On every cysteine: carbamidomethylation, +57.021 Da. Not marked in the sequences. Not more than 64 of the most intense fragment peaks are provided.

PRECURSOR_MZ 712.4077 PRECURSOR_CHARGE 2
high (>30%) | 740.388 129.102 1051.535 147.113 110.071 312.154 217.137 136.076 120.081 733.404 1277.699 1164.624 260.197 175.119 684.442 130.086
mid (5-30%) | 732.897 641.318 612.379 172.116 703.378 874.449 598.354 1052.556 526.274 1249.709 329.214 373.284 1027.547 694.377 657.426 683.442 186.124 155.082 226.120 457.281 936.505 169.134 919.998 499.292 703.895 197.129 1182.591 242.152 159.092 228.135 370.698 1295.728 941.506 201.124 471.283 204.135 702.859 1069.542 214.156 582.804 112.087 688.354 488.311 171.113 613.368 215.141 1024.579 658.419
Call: RCPGAVVPVDLLK (99%)
Modifications: only the fixed ones
Chemical formula: C63H110N18O17S
Calculated mass: 1422.8017 Da
Precursor error: -0.6 ppm
Share of listed intensity explained: 55%
Bond coverage: 6 of 12
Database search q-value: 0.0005
Matched peaks: imm R-NH3 (112.087); y1-H2O (129.102); y1-NH3 (130.086); y1 (147.113); int(PG) (155.082); int(VP-CO) (169.134); int(AV) (171.113); int(VP) (197.129); int(PGA) (226.120); int(GAV) (228.135); y2 (260.197); b6-H2O++ (312.154); b7++ (370.698); y3 (373.284); y4-NH3 (471.283); y4 (488.311); b10++ (526.274); b11++ (582.804); b6 (641.318); y6 (684.442); precursor-NH3++ (703.895); b7 (740.388); b9 (936.505); b10 (1051.535); b11 (1164.624); y12-H2O (1249.709); b12 (1277.699)

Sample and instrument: The study's record names Homo sapiens and Mus musculus. Digest: trypsin. Note that fragmentation was by HCD.